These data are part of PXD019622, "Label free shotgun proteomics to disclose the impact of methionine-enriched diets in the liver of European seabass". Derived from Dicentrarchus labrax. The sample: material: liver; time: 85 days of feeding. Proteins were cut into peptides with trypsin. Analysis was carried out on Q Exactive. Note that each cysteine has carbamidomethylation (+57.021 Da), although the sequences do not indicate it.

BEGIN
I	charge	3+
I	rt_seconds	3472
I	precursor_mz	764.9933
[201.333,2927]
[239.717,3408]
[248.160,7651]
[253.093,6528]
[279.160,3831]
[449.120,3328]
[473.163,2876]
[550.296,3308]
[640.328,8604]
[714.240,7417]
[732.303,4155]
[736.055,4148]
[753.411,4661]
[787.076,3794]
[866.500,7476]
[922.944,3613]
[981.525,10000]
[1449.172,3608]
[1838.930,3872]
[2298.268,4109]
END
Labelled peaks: 248.160: y2, 640.328: y6, 753.411: y7, 866.500: y8, 981.525: y9, 253.093: internal DH
Matches:
1) VDCSDHDSDGSHDLIGSFTTK, fairly confident, 90%
PTMs: only the fixed ones; Molecular formula: C93H141N27O39S; Calculated mass: 2291.9601 Da; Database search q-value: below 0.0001; Protein match: Cpne1 protein (CPNE1, E6ZGF6); Position in protein: 83-103; Taxon: Dicentrarchus labrax; Neutral mass: 2291.958 Da; Residues the ladder does not order: V1-H12, G16-T19, T20-K21